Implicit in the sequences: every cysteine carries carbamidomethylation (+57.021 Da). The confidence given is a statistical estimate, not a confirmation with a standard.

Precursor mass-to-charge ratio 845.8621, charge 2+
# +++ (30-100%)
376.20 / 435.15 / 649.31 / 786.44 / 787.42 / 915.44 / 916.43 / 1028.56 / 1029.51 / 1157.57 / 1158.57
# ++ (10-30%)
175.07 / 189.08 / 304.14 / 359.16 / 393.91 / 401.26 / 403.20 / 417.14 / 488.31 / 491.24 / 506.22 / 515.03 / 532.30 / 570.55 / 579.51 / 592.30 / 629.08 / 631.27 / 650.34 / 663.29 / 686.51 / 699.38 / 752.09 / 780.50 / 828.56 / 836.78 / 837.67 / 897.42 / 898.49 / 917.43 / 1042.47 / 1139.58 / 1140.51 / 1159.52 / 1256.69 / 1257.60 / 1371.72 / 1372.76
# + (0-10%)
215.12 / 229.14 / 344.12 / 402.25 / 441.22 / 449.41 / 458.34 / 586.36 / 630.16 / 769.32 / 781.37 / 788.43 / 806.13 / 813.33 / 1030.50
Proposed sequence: MGMDVELEHGTDNSR - 99%
Modified residues: none
Calculated mass: 1689.7087 Da
Error: +0.6 ppm
Explained intensity: 79%
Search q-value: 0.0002
Neutral mass: 1689.710 Da
Residues the ladder does not order: N13-S14
Peak identities:
y1: 175.07
b2: 189.08
y3-NH3: 359.16
y3: 376.20
y7++: 393.91
b4-H2O: 417.14
b4: 435.15
y8++: 458.34
y4: 491.24
a5: 506.22
y9++: 515.03
y10++: 579.51
y5: 592.30
y11++: 629.08
y6-H2O: 631.27
y6: 649.31
y6 isotope: 650.34
b6: 663.29
y12++: 686.51
y13++: 752.09
y7-NH3: 769.32
y14++: 780.50
y7: 786.44
y7 isotope: 787.42
parent-H2O++: 836.78
y8-H2O: 897.42
y8: 915.44
y8 isotope: 916.43
y9: 1028.56
y9 isotope: 1029.51
b9: 1042.47
y10-H2O: 1139.58
y10-NH3: 1140.51
y10: 1157.57
y10 isotope: 1158.57
y11: 1256.69
y11 isotope: 1257.60
y12: 1371.72
y12 isotope: 1372.76

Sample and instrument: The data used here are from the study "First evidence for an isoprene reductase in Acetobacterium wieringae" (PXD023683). Recorded for this sample: organism: enrichment culture (Acetobacterium wieringae and Comamonas sp.); material: cells; medium: H2/bicarbonate minimal medium; treatment: isoprene; time: 10 days. The digesting enzyme was trypsin. Peptides were fragmented with HCD and the spectra were recorded on Orbitrap Fusion Lumos. MS2 resolution: low (0.5 m/z tolerance).